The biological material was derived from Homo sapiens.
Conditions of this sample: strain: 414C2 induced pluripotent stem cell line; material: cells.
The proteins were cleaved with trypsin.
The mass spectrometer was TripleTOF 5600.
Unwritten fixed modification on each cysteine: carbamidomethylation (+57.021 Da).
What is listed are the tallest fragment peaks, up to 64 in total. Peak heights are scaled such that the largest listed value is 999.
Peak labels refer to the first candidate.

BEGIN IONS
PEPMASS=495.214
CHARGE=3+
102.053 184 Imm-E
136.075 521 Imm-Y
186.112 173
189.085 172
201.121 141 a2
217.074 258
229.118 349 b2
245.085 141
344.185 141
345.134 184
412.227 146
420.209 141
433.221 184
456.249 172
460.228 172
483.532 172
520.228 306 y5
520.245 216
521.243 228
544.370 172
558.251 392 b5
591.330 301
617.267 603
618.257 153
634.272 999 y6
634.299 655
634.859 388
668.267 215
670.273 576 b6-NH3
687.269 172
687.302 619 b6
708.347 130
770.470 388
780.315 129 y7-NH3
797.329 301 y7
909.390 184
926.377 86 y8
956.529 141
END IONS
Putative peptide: LDNTNEYNSNDGK
Confidence in the match: high
Could also be: none
PTMs: none
Calculated monoisotopic mass: 1482.6223 Da
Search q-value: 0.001